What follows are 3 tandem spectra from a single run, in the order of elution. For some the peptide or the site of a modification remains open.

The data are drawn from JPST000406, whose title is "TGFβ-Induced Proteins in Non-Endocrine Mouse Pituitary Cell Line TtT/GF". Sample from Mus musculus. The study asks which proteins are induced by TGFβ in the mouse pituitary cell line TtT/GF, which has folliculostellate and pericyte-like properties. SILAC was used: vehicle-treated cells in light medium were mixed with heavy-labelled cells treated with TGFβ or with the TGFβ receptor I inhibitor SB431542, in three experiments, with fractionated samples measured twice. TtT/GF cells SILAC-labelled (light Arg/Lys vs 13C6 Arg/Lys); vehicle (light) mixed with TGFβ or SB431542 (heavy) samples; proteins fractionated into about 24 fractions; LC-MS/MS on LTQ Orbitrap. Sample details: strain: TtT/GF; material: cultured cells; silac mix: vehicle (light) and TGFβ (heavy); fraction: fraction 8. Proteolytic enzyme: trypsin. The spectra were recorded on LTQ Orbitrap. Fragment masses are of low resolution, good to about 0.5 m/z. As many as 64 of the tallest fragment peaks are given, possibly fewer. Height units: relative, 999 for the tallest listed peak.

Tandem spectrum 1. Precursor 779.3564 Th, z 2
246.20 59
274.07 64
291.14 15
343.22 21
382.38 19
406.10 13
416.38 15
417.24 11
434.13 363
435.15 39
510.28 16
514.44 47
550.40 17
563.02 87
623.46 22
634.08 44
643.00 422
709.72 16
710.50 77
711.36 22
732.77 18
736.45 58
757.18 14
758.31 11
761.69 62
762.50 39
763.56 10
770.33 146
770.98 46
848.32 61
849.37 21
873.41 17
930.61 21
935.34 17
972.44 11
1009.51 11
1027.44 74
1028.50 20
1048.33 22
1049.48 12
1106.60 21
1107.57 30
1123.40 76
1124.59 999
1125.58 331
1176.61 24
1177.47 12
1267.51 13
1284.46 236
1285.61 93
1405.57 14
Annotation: 510.28 is y4; 623.46 is y5; 710.50 is y6; 930.61 is y8; 1027.44 is y9; 514.44 is y9^2; 1124.59 is y10; 563.02 is y10^2; 1284.46 is y11; 643.00 is y11^2; 274.07 is b2; 434.13 is b3; 848.32 is b7; 935.34 is b8; 1048.33 is b9; 1176.61 is b10; 1405.57 is b12; 1106.60 is y10-H2O; 1107.57 is y10-NH3; 246.20 is a2; 770.33 is prec-H2O^2; 435.15 is b3 M+1; 711.36 is y6 M+1; 849.37 is b7 M+1; 1028.50 is y9 M+1; 1049.48 is b9 M+1; 1125.58 is y10 M+1; 1177.47 is b10 M+1; 1285.61 is y11 M+1
Likeliest peptide: C(+57.02)IC(+57.02)PPGYSLQNDK(+6.02)
Conf.: very high, 99%
Chemical formula: C59[13C]6H102N18O22S2
Backbone bonds with an ion: 9 of 12
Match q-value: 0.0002
Species: Mus musculus
Observed mass: 1556.698 Da
Stretches of unproven order: C1-I2, G6-Y7, N11-D12

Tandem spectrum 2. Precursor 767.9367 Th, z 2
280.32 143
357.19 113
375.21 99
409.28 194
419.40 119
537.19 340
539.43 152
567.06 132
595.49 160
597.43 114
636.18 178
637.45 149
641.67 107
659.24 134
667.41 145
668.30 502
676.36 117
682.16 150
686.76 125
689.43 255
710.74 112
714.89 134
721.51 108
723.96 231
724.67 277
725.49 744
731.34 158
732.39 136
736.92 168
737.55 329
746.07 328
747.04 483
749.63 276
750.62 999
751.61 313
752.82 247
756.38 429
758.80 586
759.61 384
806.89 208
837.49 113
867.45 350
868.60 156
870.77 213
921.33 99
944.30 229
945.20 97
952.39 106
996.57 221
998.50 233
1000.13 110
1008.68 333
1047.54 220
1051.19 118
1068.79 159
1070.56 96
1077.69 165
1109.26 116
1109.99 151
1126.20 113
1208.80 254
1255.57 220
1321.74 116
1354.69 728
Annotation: 537.19 is y4; 668.30 is y5; 996.57 is y8; 1321.74 is y11; 539.43 is b5; 667.41 is b6; 867.45 is b8; 998.50 is b9; 1255.57 is b11; 1354.69 is b12; 409.28 is y3 or b4-NH3; 758.80 is prec-H2O^2; 868.60 is b8 M+1
Likeliest peptide: NVIVLQTVMQEVR(+6.02)
Conf.: very high, 99%
Chemical formula: C60[13C]6H117N19O20S
Backbone bonds with an ion: 7 of 12
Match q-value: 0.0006
Species: Mus musculus
Observed mass: 1533.859 Da
Stretches of unproven order: N1-V2, I3-L5, T7-V8, Q10-E11

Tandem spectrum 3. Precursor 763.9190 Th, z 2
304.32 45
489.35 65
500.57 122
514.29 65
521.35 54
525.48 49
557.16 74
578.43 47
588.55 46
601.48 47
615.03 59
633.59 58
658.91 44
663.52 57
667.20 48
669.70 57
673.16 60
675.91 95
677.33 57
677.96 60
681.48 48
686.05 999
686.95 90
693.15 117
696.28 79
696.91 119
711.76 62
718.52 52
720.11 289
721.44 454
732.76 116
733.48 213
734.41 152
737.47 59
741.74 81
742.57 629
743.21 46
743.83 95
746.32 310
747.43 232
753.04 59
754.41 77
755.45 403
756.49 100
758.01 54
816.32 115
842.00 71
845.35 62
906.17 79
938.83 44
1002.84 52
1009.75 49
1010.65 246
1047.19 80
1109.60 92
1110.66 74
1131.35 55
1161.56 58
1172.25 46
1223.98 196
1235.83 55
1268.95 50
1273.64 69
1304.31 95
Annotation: 521.35 is y5; 1010.65 is y9; 1109.60 is y10; 1223.98 is y11; 677.96 is y12^2; 304.32 is b3; 746.32 is b7; 489.35 is a5; 1110.66 is y10 M+1
Likeliest peptide: TAMNVNDLFLAIAK(+6.02)
Conf.: low, 55%
Observed mass: 1525.823 Da